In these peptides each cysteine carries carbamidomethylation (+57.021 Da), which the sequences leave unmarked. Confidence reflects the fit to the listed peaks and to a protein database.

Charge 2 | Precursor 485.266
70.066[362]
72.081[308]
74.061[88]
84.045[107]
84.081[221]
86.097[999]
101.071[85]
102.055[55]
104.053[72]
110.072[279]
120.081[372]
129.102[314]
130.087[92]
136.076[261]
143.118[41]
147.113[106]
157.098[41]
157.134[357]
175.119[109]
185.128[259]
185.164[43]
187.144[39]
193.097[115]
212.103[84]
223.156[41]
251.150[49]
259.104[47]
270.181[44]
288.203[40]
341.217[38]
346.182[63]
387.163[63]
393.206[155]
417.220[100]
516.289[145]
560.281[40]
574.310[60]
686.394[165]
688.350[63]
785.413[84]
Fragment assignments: 175.12 y1 +R; 574.31 y4 +WVN; 688.35 y5 +N; 785.41 y6 +P; 393.21 y6 2+; 185.13 b2 +AI; 157.13 a2; 212.10 internal PN; 70.07 imm. P; 72.08 imm. V; 86.10 imm. L/I
Sequences that fit:
- AIPNWVNR - 0.98
PTMs: none
Formula: C44H68N14O11
Calculated monoisotopic mass: 968.5192 Da
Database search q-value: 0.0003
Protein: PPPDE domain-containing protein (NEMVEDRAFT_v1g134213, A7SVK1)
Residues: 145-152
Organism: Nematostella vectensis
Order not shown by the fragments: A1-I2, W5-N7

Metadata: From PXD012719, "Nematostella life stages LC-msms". The sample is from Nematostella vectensis. The proteins were cleaved with trypsin. Instrument: Q Exactive; fragmentation: HCD.